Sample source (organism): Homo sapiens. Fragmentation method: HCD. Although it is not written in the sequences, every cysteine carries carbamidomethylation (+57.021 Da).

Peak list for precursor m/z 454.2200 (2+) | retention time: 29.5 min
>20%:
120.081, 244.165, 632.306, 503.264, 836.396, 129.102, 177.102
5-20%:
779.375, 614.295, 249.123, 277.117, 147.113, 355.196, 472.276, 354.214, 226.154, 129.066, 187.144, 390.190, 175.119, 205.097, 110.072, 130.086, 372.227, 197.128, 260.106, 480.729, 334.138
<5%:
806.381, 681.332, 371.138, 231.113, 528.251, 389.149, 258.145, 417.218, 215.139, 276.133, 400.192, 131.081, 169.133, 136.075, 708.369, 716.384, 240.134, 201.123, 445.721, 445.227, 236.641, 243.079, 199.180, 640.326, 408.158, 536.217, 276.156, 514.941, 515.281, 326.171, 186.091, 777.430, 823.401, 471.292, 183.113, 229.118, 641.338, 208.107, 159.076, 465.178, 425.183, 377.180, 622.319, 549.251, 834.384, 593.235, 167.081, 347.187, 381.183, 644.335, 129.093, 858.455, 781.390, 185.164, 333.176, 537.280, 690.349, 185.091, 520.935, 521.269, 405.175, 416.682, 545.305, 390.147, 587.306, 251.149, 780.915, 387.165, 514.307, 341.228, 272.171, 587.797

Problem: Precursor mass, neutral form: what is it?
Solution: The value is 906.425 Da, the product of (m/z − 1.00728) and 2.

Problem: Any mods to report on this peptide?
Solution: No, nothing to report.

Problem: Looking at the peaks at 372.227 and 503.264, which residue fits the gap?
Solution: Difference 131.037, in line with methionine (M) (residue mass 131.040).

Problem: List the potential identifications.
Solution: AGFEMQPK [0.99]

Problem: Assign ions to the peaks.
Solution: y1 147.113, y2 244.165, y3 372.227, y4 503.264, y5 632.306, y6 779.375, y6^2+ 390.190, y7 836.396, b2 129.066, b3 276.133, b4 405.175, b5 536.217, y1-H2O 129.102, y1-NH3 130.086, y2-H2O 226.154, y3-H2O 354.214, y3-NH3 355.196, y5-H2O 614.295, y6-H2O^2+ 381.183, b4-H2O 387.165, a4 377.180, GF-CO internal 177.102, GF internal 205.097, FE-CO internal 249.123, MQ internal 260.106, FE internal 277.117, GFE internal 334.138, EMQ-H2O internal 371.138, EMQ internal 389.149, FEM-H2O internal 390.147, FEM internal 408.158, GFEM internal 465.178, Imm-F 120.081

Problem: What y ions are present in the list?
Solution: y1, y2, y3, y4, y5, y6 and y7.

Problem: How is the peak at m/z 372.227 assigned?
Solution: It is y3 at m/z 372.227: the last 3 residues (QPK), charge 1+.

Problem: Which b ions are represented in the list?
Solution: b2, b3, b4 and b5.